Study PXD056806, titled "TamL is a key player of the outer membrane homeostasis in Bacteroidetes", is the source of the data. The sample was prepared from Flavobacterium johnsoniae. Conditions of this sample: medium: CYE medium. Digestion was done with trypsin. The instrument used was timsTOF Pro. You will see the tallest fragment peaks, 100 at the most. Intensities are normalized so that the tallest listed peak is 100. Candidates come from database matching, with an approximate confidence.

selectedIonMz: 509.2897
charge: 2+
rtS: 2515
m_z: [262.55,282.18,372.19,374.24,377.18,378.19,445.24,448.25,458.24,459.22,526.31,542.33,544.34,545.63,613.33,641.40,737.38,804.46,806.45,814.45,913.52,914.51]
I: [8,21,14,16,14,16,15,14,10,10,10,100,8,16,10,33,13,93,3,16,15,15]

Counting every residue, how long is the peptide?
9 residues.

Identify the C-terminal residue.
K (lysine).

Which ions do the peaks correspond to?
542.33 -> y5, 804.46 -> y7, 641.40 -> y6, 282.18 -> internal PAI, 374.24 -> y3, 377.18 -> b3, 459.22 -> b4-NH3, 458.24 -> b4-H2O

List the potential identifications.
1. NVYVPAINK, 99%

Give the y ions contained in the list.
y3, y5, y6 and y7.

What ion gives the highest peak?
At m/z 542.33: y5, corresponding to the last 5 residues (PAINK), charge 1+.

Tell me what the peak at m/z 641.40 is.
The peak at m/z 641.40 comes from y6, that is, the last 6 residues (VPAINK), charge 1+.